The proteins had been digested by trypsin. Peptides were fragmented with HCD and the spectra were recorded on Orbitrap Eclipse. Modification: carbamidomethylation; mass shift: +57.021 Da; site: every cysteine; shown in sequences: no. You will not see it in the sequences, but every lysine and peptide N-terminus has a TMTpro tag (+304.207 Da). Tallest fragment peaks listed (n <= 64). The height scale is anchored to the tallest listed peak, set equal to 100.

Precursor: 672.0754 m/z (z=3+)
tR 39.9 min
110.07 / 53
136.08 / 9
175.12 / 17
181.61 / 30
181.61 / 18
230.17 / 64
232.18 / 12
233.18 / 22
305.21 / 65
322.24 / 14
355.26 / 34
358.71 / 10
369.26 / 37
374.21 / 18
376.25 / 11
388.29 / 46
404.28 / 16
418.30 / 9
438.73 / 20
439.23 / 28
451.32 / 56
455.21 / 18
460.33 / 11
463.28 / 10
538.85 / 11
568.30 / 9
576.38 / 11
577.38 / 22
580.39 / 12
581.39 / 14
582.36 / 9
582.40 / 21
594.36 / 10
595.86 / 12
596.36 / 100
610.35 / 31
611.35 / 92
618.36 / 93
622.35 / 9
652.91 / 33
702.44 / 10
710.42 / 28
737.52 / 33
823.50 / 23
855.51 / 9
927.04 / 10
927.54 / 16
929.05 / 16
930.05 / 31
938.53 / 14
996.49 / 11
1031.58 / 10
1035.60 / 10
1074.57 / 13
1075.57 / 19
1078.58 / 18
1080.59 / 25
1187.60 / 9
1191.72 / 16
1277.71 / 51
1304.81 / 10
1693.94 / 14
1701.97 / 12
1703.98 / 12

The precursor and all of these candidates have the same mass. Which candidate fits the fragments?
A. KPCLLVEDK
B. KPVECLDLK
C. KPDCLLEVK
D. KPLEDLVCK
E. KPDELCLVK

D, i.e. KPLEDLVCK. The number of matched b and y ions is 4 for A, 4 for B, 4 for C, 14 for D and 7 for E.

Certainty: secure, 99%
Fragment assignments: 305.21 is cleaved tag, 369.26 is b1²⁺, 451.32 is y1, 455.21 is int PLED, 538.85 is b4²⁺, 568.30 is int PLEDL, 596.36 is b5²⁺, 611.35 is y2, 652.91 is b6²⁺, 702.44 is b7²⁺, 710.42 is y3, 737.52 is b1, 823.50 is y4, 938.53 is y5, 1191.72 is b5, 1277.71 is y8, 1304.81 is b6